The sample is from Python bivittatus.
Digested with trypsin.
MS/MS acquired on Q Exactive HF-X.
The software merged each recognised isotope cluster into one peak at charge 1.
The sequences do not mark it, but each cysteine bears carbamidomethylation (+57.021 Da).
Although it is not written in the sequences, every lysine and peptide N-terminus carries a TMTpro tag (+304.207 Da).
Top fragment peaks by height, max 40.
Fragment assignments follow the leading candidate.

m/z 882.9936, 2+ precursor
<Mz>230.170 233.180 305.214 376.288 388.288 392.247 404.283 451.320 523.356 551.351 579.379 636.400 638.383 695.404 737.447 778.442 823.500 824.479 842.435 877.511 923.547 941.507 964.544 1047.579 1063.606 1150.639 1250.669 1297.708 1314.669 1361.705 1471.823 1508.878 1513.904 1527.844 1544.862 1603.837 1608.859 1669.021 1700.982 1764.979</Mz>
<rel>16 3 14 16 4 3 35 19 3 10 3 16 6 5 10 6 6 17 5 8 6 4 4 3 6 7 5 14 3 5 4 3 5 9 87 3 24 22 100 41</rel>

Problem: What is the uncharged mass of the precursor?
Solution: Multiplying (m/z − 1.00728) by 2 gives a neutral mass of 1763.973 Da.

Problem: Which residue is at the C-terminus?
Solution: Lysine, i.e. K.

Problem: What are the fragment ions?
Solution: 305.214: cleaved tag | 376.288: a1 | 404.283: b1 | 451.320: y1 | 523.356: a2 | 551.351: b2 | 579.379: y2 | 636.400: y3 | 638.383: b3 | 695.404: b4 | 737.447: y4 | 778.442: b5-CH4SO | 824.479: y5 | 842.435: b5 | 877.511: b6-CH4SO | 923.547: y6 | 941.507: b6 | 964.544: b7-CH4SO | 1063.606: y8-CH4SO | 1150.639: y9-CH4SO | 1250.669: b10-CH4SO | 1297.708: y10-CH4SO | 1314.669: b10 | 1361.705: y10 | 1764.979: precursor

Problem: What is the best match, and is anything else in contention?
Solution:
#1 VFSGM(+15.99)VSTGQK - near certain

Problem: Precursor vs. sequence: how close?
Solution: Theory gives m/z 882.9941; the error is then -0.6 ppm.

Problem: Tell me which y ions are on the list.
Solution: y1, y2, y3, y4, y5, y6 and y10.

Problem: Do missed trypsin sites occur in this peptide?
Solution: The peptide contains none.

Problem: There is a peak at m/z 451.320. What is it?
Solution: Peak m/z 451.320 -> y1: the last residue (K), charge 1+.